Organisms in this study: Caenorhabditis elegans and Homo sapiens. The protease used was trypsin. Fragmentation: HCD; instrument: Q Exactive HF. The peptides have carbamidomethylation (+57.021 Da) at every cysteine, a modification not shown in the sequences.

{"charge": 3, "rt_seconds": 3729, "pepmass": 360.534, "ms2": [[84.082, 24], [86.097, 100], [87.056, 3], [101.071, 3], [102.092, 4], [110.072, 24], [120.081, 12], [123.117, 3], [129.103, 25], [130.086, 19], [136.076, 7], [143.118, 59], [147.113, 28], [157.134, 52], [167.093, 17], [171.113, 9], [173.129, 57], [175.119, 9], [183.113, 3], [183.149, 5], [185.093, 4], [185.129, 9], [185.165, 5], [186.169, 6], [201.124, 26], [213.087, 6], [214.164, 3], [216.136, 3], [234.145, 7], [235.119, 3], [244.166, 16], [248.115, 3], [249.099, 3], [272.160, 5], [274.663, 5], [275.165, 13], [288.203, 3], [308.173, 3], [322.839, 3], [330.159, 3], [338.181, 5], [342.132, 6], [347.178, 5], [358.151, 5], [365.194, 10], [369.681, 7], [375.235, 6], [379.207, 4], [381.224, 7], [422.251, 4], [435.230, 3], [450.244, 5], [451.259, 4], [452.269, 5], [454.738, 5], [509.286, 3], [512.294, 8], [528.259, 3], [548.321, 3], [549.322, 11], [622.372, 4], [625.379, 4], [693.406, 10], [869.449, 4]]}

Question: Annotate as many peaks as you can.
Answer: 175.119 [y1]; 288.203 [y2]; 375.235 [y3]; 512.294 [y4]; 625.379 [y5]; 869.449 [y7]; 435.230 [y7 2+]; 322.839 [y8 3+]; 183.149 [a2]; 338.181 [IHS internal]; 342.132 [PDE internal]; 86.097 [imm(L/I)]; 110.072 [imm(H)]

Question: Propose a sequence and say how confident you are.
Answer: LPDEIHSLR - 99%